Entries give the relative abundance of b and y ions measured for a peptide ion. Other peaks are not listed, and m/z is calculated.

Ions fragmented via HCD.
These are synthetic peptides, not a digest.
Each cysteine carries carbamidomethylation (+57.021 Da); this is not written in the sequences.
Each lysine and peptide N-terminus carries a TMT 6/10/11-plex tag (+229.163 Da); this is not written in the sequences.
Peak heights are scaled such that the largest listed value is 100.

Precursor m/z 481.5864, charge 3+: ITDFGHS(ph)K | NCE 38
340.670 29 <y3²⁺>
343.254 14 <b1>
369.181 12 <y4²⁺>
376.276 32 <y1>
442.715 11 <y5²⁺>
444.302 9 <b2>
450.742 3 <b6²⁺>
500.229 1 <y6²⁺>
543.274 13 <y2>
559.329 100 <b3>
706.397 17 <b4>
763.419 52 <b5>

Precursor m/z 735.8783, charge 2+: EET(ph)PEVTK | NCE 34
359.213 16 <b1>
376.276 23 <y1>
477.323 18 <y2>
488.255 18 <b2>
576.392 15 <y3>
669.269 5 <b3>
802.487 100 <y5>

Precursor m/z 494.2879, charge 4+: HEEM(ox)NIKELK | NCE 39
184.118 6 <b1²⁺>
248.639 13 <b2²⁺>
313.161 35 <b3²⁺>
367.229 36 <b1>
376.276 36 <y1>
386.678 30 <b4²⁺>
443.700 12 <b5²⁺>
452.916 3 <b7³⁺>
488.334 100 <y4²⁺>
489.360 26 <y2>
496.272 22 <b2>
544.876 19 <y5²⁺>
601.897 26 <y6²⁺>
618.402 22 <y3>
625.314 20 <b3>
675.415 2 <y7²⁺>
772.350 4 <b4>
886.393 4 <b5>

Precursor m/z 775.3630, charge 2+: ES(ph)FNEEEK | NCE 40
359.213 99 <b1>
376.276 100 <y1>
505.318 60 <y2>
526.211 5 <b2>
634.361 42 <y3>
763.404 22 <y4>
877.446 22 <y5>
1024.515 20 <y6>

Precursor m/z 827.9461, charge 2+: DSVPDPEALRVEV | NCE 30
345.197 10 <b1>
432.229 13 <b2>
531.298 27 <b3>
655.351 7 <b10²⁺>
686.420 7 <y6>
743.377 100 <b5>
769.407 7 <b12²⁺>
912.515 100 <y8>
969.473 3 <b7>
1124.595 13 <y10>
1310.695 3 <y12>

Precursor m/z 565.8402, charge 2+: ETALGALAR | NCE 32
175.119 62 <y1>
246.156 4 <y2>
359.213 27 <b1>
430.277 2 <y4>
460.260 11 <b2>
487.299 10 <y5>
531.298 21 <b3>
600.383 10 <y6>
644.382 19 <b4>
671.420 14 <y7>
701.403 35 <b5>
772.468 100 <y8>
885.524 32 <b7>
956.561 23 <b8>

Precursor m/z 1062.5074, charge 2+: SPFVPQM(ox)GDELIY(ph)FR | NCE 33
175.119 11 <y1>
317.202 55 <b1>
322.187 5 <y2>
561.323 37 <b3>
565.217 10 <y3>
660.392 100 <b4>
678.301 3 <y4>
732.815 10 <y11²⁺>
757.445 2 <b5>
782.349 2 <y12²⁺>
791.385 9 <y5>
885.503 6 <b6>
904.410 4 <y14²⁺>
920.428 21 <y6>
1035.455 3 <y7>
1092.476 8 <y8>
1204.587 4 <b9>
1239.512 4 <y9>
1333.630 2 <b10>
1464.623 25 <y11>
1563.691 2 <y12>
1807.812 6 <y14>

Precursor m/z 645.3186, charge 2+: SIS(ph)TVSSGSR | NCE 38
175.119 100 <y1>
262.151 7 <y2>
317.202 85 <b1>
319.172 14 <y3>
406.204 16 <y4>
430.286 40 <b2>
493.237 38 <y5>
592.305 18 <y6>
693.353 44 <y7>
797.401 4 <b5>

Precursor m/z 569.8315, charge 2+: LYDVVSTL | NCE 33
132.102 10 <y1>
233.150 31 <y2>
320.182 6 <y3>
343.254 13 <b1>
506.318 4 <b2>
621.345 65 <b3>
720.413 100 <b4>
819.481 54 <b5>
906.513 21 <b6>
1007.561 2 <b7>

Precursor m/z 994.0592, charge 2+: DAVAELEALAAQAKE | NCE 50
345.197 100 <b1>
416.234 72 <b2>
505.318 5 <y2>
515.303 41 <b3>
576.355 3 <y3>
586.340 24 <b4>
715.382 26 <b5>
828.466 7 <b6>
957.509 5 <b7>
1028.546 2 <b8>

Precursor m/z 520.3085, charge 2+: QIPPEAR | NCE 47
175.119 49 <y1>
246.156 47 <y2>
358.229 100 <b1>
471.313 45 <b2>
472.251 4 <y4>
568.366 2 <b3>
569.304 22 <y5>
682.388 6 <y6>
794.461 2 <b5>

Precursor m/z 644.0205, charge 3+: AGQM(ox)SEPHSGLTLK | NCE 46
301.207 24 <b1>
358.229 35 <b2>
376.276 74 <y1>
486.287 100 <b3>
489.360 37 <y2>
492.806 4 <y7²⁺>
541.332 14 <y8²⁺>
590.407 41 <y3>
633.323 14 <b4>
703.492 10 <y4>
720.355 9 <b5>
721.351 2 <b12²⁺>
760.513 26 <y5>
847.545 40 <y6>
849.397 14 <b6>
984.604 5 <y7>
1081.657 2 <y8>

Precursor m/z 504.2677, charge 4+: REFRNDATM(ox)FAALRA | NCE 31
193.639 2 <b1²⁺>
215.642 3 <y4²⁺>
246.156 3 <y2>
251.161 2 <y5²⁺>
258.161 2 <b2²⁺>
273.499 2 <b4³⁺>
311.514 3 <b5³⁺>
324.695 3 <y6²⁺>
349.856 73 <b6³⁺>
359.240 24 <y3>
373.535 6 <b7³⁺>
398.213 5 <y7²⁺>
407.218 22 <b8³⁺>
409.745 2 <b4²⁺>
430.277 100 <y4>
456.229 73 <b9³⁺>
484.255 23 <y9²⁺>
501.314 77 <y5>
505.252 36 <b10³⁺>
524.280 13 <b6²⁺>
528.931 21 <b11³⁺>
552.610 6 <b12³⁺>
559.799 5 <b7²⁺>
590.305 2 <b13³⁺>
610.323 19 <b8²⁺>
648.383 46 <y6>
683.840 29 <b9²⁺>
757.375 10 <b10²⁺>
792.893 2 <b11²⁺>
967.503 6 <y9>

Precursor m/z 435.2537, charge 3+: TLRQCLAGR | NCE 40
175.119 70 <y1>
232.140 32 <y2>
288.650 2 <y5²⁺>
300.705 31 <b3²⁺>
303.178 100 <y3>
331.218 63 <b1>
364.734 14 <b4²⁺>
416.262 67 <y4>
444.302 51 <b2>
444.750 51 <b5²⁺>
501.292 27 <b6²⁺>
536.810 27 <b7²⁺>
565.321 34 <b8²⁺>
576.292 58 <y5>
600.403 16 <b3>
704.351 36 <y6>
888.492 4 <b5>